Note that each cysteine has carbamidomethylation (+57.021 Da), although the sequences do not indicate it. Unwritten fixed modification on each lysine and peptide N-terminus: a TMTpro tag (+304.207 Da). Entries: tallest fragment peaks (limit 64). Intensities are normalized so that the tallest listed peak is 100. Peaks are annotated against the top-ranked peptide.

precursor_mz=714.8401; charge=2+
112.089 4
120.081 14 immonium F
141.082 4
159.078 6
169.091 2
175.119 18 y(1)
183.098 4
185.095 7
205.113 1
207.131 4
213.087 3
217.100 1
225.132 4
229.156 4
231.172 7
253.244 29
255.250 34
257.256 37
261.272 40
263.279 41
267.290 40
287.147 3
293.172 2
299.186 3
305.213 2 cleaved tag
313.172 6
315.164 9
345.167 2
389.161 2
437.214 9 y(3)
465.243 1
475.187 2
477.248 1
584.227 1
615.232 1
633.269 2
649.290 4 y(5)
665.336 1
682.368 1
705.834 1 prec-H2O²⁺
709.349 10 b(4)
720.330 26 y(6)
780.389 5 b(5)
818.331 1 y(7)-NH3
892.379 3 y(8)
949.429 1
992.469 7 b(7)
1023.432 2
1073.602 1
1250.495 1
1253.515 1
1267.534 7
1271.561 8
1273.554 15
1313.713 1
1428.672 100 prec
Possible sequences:
  TMGDAPDFDR (almost certain)
Cleavages seen: 5 of 9 | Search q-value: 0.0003 | Precursor neutral mass: 1427.666 Da | Peptide ends: one end was not made by the enzyme

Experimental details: organism=Cricetulus griseus. Recorded for this sample: run type: fraction series; strain: CHO-K1 GS; material: cells; extract: tryptic peptides, high pH reversed-phase fraction; fraction: fraction 1. Enzyme used for proteolysis: trypsin. Measured on timsTOF Pro.